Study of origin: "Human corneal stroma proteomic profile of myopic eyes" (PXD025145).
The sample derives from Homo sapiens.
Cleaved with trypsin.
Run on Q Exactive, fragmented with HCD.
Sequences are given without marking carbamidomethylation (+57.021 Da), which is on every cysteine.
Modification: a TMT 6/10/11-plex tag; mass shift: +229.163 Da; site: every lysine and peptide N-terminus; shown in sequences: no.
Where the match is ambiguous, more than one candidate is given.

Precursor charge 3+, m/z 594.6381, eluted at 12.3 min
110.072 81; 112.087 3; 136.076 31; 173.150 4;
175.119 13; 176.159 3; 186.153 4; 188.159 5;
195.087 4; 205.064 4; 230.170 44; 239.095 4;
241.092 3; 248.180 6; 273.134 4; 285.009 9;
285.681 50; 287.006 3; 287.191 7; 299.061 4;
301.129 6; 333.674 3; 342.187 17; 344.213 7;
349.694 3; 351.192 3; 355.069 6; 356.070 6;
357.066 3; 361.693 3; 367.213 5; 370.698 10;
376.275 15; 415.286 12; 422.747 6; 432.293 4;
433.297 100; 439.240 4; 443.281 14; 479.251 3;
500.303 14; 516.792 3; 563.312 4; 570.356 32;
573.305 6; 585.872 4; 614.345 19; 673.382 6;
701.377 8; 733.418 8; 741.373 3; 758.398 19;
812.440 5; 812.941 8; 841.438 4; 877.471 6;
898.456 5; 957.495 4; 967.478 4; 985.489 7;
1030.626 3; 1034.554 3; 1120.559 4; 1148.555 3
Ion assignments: y1 = 376.28 | y2 = 433.30 | y3 = 570.36 | y3(2+) = 285.68 | y4 = 733.42 | y4(2+) = 367.21 | y6 = 877.47 | y6(2+) = 439.24 | b1 = 287.19 | b2 = 344.21 | b3 = 443.28 | b4 = 500.30 | b5 = 614.35 | b6 = 701.38 | b7 = 758.40 | b7-NH3 = 741.37 | b8-CH4SO = 841.44 | b9-CH4SO = 898.46 | b10-CH4SO = 985.49 | b11-CH4SO = 1148.56 | a3 = 415.29 | a6 = 673.38 | precursor-CH4SO(3+) = 573.31 | internal HG = 195.09 | internal GM[Oxidation] = 205.06 | internal YH-CO = 273.13 | internal YH = 301.13 | imm(H) = 110.07 | imm(Y) = 136.08 | cleaved tag = 230.17
Possible peptides:
#1 GGVGNSGM[Oxidation]GSYHGK (99%)
Chemical formula: C69[13C]8H122N20[15N]2O24S
Matched intensity: 76%
Bond coverage: 12 of 13
From protein: Aldehyde dehydrogenase, dimeric NADP-preferring (ALDH3A1, P30838)
Position in protein: 403-416
Protein's organism: Homo sapiens
Observed mass: 1780.892 Da
Termini: one end was not made by the enzyme